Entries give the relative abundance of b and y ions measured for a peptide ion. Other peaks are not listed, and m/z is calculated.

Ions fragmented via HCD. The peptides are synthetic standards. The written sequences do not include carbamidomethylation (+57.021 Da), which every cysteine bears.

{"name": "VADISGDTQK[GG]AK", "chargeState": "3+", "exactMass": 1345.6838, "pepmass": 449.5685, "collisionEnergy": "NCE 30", "ms2": {"147.113": [19, "y1"], "171.113": [40, "b2"], "218.150": [21, "y2"], "286.140": [37, "b3"], "345.201": [5, "y5(2+)"], "399.224": [6, "b4"], "402.714": [3, "y6(2+)"], "460.288": [50, "y3"], "474.741": [19, "y8(2+)"], "543.277": [4, "b6"], "588.346": [21, "y4"], "624.315": [3, "y11(2+)"], "658.304": [9, "b7"], "689.394": [31, "y5"], "804.421": [12, "y6"], "861.442": [39, "y7"], "948.474": [100, "y8"], "1061.559": [4, "y9"]}}

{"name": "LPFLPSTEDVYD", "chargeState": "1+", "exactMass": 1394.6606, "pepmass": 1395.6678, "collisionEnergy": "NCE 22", "ms2": {"358.213": [6, "b3"], "471.297": [7, "b4"], "568.349": [4, "b5"], "655.381": [9, "b6"], "756.429": [8, "b7"], "885.472": [19, "b8"], "925.379": [100, "y8"], "1000.499": [27, "b9"], "1038.463": [24, "y9"], "1099.567": [94, "b10"], "1185.531": [7, "y10"], "1262.630": [46, "b11"], "1282.584": [8, "y11"]}}

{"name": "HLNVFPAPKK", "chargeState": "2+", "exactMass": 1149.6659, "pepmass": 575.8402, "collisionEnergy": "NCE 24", "ms2": {"147.113": [30, "y1"], "251.150": [87, "b2"], "275.208": [5, "y2"], "365.193": [5, "b3"], "372.261": [32, "y3"], "464.262": [19, "b4"], "540.350": [27, "y5"], "611.330": [18, "b5"], "687.419": [18, "y6"], "779.420": [46, "b7"], "786.487": [12, "y7"], "900.530": [100, "y8"], "1004.568": [17, "b9"], "1013.614": [25, "y9"]}}

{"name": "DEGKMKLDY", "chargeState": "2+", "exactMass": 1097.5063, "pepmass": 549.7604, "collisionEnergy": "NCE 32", "ms2": {"182.081": [90, "y1"], "245.077": [79, "b2"], "297.108": [93, "y2"], "302.098": [10, "b3"], "399.215": [9, "y6(2+)"], "401.710": [31, "b7(2+)"], "410.192": [11, "y3"], "427.726": [89, "y7(2+)"], "430.193": [16, "b4"], "459.223": [85, "b8(2+)"], "492.247": [39, "y8(2+)"], "538.287": [43, "y4"], "561.234": [31, "b5"], "669.328": [90, "y5"], "689.329": [24, "b6"], "797.423": [20, "y6"], "802.413": [48, "b7"], "854.444": [100, "y7"], "917.440": [30, "b8"], "983.487": [2, "y8"]}}

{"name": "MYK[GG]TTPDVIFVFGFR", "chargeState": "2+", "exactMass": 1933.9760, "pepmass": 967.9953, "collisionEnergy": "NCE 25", "ms2": {"295.111": [3, "b2"], "379.209": [8, "y3"], "526.277": [15, "y4"], "537.249": [47, "b3"], "625.346": [6, "y5"], "638.297": [19, "b4"], "739.344": [33, "b5"], "772.414": [19, "y6"], "820.943": [42, "y13(2+)"], "885.498": [8, "y7"], "902.475": [13, "y14(2+)"], "984.567": [6, "y8"], "1050.492": [6, "b8"], "1099.594": [4, "y9"], "1163.577": [8, "b9"], "1196.646": [100, "y10"], "1297.694": [40, "y11"], "1398.742": [61, "y12"], "1409.713": [7, "b11"]}}

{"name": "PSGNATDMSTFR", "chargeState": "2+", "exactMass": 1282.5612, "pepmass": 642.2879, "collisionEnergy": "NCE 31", "ms2": {"175.119": [22, "y1"], "185.092": [34, "b2"], "242.114": [10, "b3"], "322.187": [6, "y2"], "356.156": [20, "b4"], "423.235": [7, "y3"], "427.194": [17, "b5"], "510.267": [17, "y4"], "641.308": [56, "y5"], "643.268": [9, "b7"], "756.334": [45, "y6"], "857.382": [88, "y7"], "928.419": [52, "y8"], "1042.462": [26, "y9"], "1099.484": [84, "y10"], "1186.516": [100, "y11"]}}

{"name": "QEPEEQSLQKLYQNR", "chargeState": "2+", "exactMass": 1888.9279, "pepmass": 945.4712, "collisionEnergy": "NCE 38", "ms2": {"175.119": [40, "y1"], "258.108": [31, "b2"], "289.162": [17, "y2"], "417.220": [40, "y3"], "484.204": [45, "b4"], "580.284": [100, "y4"], "693.368": [83, "y5"], "816.921": [33, "y13(2+)"], "821.463": [91, "y6"], "949.521": [74, "y7"], "1062.605": [49, "y8"], "1149.637": [85, "y9"], "1277.696": [46, "y10"], "1406.739": [31, "y11"], "1535.781": [16, "y12"], "1632.834": [46, "y13"]}}

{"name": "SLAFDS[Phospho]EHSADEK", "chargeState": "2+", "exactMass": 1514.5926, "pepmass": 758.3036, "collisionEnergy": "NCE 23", "ms2": {"147.113": [12, "y1"], "201.123": [22, "b2"], "272.160": [34, "b3"], "276.155": [57, "y2"], "391.182": [13, "y3"], "419.229": [9, "b4"], "462.219": [11, "y4"], "534.256": [9, "b5"], "549.251": [13, "y5"], "622.727": [43, "y10(2+)"], "658.246": [100, "y11(2+)"], "686.310": [10, "y6"], "967.356": [8, "b8"], "982.351": [14, "y8"], "1097.378": [16, "y9"], "1125.425": [10, "b10"], "1240.452": [42, "b11"], "1244.447": [14, "y10"], "1315.484": [14, "y11"], "1369.494": [10, "b12"]}}

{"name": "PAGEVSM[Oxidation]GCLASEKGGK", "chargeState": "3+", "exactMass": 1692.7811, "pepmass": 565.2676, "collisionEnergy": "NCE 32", "ms2": {"147.113": [11, "y1"], "169.097": [41, "b2"], "204.134": [6, "y2"], "226.119": [25, "b3"], "261.156": [36, "y3"], "303.166": [5, "y6(2+)"], "338.685": [12, "y7(2+)"], "355.161": [36, "b4"], "389.251": [25, "y4"], "395.227": [6, "y8(2+)"], "454.230": [31, "b5"], "475.242": [4, "y9(2+)"], "503.753": [6, "y10(2+)"], "518.293": [14, "y5"], "541.262": [13, "b6"], "577.271": [6, "y11(2+)"], "605.325": [70, "y6"], "620.787": [9, "y12(2+)"], "670.321": [8, "y13(2+)"], "676.362": [100, "y7"], "688.297": [8, "b7"], "717.324": [2, "b14(2+)"], "745.319": [9, "b8"], "763.353": [13, "y15(2+)"], "789.446": [43, "y8"], "798.871": [10, "y16(2+)"], "905.349": [14, "b9"], "949.477": [8, "y9"], "1006.499": [21, "y10"], "1018.433": [2, "b10"], "1240.566": [4, "y12"]}}

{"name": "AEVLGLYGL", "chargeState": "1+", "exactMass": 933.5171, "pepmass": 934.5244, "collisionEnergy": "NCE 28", "ms2": {"201.087": [30, "b2"], "300.155": [75, "b3"], "352.187": [47, "y3"], "413.239": [19, "b4"], "465.271": [12, "y4"], "470.261": [100, "b5"], "522.292": [14, "y5"], "583.345": [90, "b6"], "635.376": [22, "y6"], "734.445": [6, "y7"], "746.408": [28, "b7"], "803.430": [23, "b8"]}}

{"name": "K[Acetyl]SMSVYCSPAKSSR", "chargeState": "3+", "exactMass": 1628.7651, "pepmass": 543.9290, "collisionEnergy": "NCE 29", "ms2": {"175.119": [1, "y1"], "258.145": [31, "b2"], "323.188": [13, "y6(2+)"], "349.183": [8, "y3"], "366.704": [7, "y7(2+)"], "389.185": [11, "b3"], "446.719": [13, "y8(2+)"], "476.217": [3, "b4"], "477.278": [4, "y4"], "528.251": [58, "y9(2+)"], "548.315": [5, "y5"], "575.286": [3, "b5"], "577.785": [31, "y10(2+)"], "621.301": [75, "y11(2+)"], "645.368": [38, "y6"], "686.821": [100, "y12(2+)"], "730.337": [82, "y13(2+)"], "732.400": [29, "y7"], "738.349": [1, "b6"], "892.431": [33, "y8"], "1055.494": [30, "y9"], "1154.562": [4, "y10"], "1241.594": [5, "y11"]}}

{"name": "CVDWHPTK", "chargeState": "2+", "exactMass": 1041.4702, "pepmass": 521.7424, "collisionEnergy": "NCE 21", "ms2": {"147.113": [10, "y1"], "248.160": [5, "y2"], "260.106": [40, "b2"], "345.213": [67, "y3"], "375.133": [25, "b3"], "392.193": [2, "y6(2+)"], "441.727": [2, "y7(2+)"], "448.690": [2, "b7(2+)"], "482.272": [15, "y4"], "561.213": [6, "b4"], "668.352": [22, "y5"], "698.271": [35, "b5"], "783.378": [100, "y6"], "795.324": [1, "b6"], "882.447": [6, "y7"], "896.372": [5, "b7"]}}

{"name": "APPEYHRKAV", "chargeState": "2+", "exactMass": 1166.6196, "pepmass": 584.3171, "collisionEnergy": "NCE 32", "ms2": {"169.097": [18, "b2"], "395.193": [2, "b4"], "451.746": [2, "y7(2+)"], "473.319": [2, "y4"], "490.259": [4, "b8(2+)"], "500.272": [28, "y8(2+)"], "525.778": [4, "b9(2+)"], "548.799": [75, "y9(2+)"], "610.378": [8, "y5"], "773.442": [13, "y6"], "902.484": [8, "y7"], "999.537": [100, "y8"]}}